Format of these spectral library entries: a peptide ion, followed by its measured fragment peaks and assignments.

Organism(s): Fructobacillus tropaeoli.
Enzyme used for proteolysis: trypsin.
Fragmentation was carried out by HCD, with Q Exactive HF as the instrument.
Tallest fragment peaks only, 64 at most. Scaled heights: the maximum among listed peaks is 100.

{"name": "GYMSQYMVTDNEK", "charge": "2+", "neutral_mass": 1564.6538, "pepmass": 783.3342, "peak_list": [[51.573, 3], [56.050, 19], [57.880, 2], [58.777, 3], [60.045, 6, "Imm-S"], [61.011, 6], [70.406, 2], [72.081, 12, "Imm-V"], [82.498, 3], [84.045, 4, "Imm-E-H2O"], [84.081, 3, "Imm-K-NH3"], [87.056, 3, "Imm-N"], [101.071, 16, "Imm-Q"], [104.053, 100, "Imm-M"], [105.066, 4], [129.102, 4, "y1-H2O"], [136.076, 24, "Imm-Y"], [147.113, 6, "y1"], [167.814, 2], [191.085, 7, "internal-MS-CO"], [193.097, 65, "a2"], [198.087, 3, "internal-SQ-H2O"], [201.123, 4, "internal-VT"], [212.985, 27], [213.010, 10], [214.155, 4], [216.099, 15, "internal-SQ"], [219.080, 11, "internal-MS"], [221.092, 41, "b2"], [221.601, 3], [258.142, 3, "y2-H2O"], [267.117, 3, "internal-YM-CO"], [276.153, 3, "y2"], [279.117, 3], [282.742, 3], [295.112, 6, "internal-YM"], [303.753, 4], [307.111, 11], [319.173, 6], [329.127, 4, "internal-MSQ-H2O"], [347.139, 7, "internal-MSQ"], [352.131, 11, "b3"], [355.156, 3], [373.171, 3, "y3-NH3"], [379.162, 6, "internal-SQY"], [390.196, 17, "y3"], [406.140, 3], [418.166, 4], [421.156, 3, "b4-H2O"], [439.168, 4, "b4"], [488.204, 3, "y4-NH3"], [505.227, 12, "y4"], [606.273, 25, "y5"], [705.337, 10, "y6"], [716.330, 5], [836.377, 5, "y7"], [1299.961, 3]]}
Certainty: near certain

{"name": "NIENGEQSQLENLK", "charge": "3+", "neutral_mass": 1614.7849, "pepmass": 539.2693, "peak_list": [[60.045, 12, "Imm-S"], [65.137, 3], [70.066, 3], [72.081, 6], [84.045, 54, "Imm-E-H2O"], [84.081, 10, "Imm-K-NH3"], [86.097, 100, "Imm-L/I"], [87.056, 9, "a1"], [88.040, 20], [91.436, 3], [101.071, 30, "Imm-Q"], [102.055, 21, "Imm-E"], [104.954, 3], [105.066, 5], [110.072, 6], [119.370, 3], [129.067, 6], [129.103, 11, "y1-H2O"], [130.086, 11, "y1-NH3"], [136.075, 6], [141.066, 4], [143.081, 3], [147.113, 20, "y1"], [148.773, 3], [155.119, 6], [157.133, 7], [159.076, 25, "internal-GE-CO"], [171.077, 3], [172.071, 3, "internal-NG"], [181.060, 3], [183.113, 7], [185.128, 6], [187.072, 19, "internal-GE"], [199.071, 3], [200.139, 65, "a2"], [201.123, 4], [212.427, 45], [212.452, 5], [216.098, 8, "internal-QS"], [226.080, 5, "internal-EN-H2O"], [228.134, 22, "b2"], [244.092, 4, "internal-EN"], [254.147, 3], [258.109, 7, "internal-EQ"], [258.145, 9], [260.196, 8, "y2"], [276.154, 8], [283.103, 4, "internal-ENG-H2O"], [300.154, 4], [301.113, 5, "internal-ENG"], [303.712, 5], [303.752, 7], [357.176, 9, "b3"], [371.190, 4, "internal-QLE"], [374.241, 13, "y3"], [485.275, 6, "y4-H2O"], [503.279, 16, "y4"], [616.366, 15, "y5"], [669.232, 4], [727.395, 4, "y6-NH3"], [745.598, 3], [831.439, 4], [832.474, 3], [838.907, 3]]}
Certainty: near certain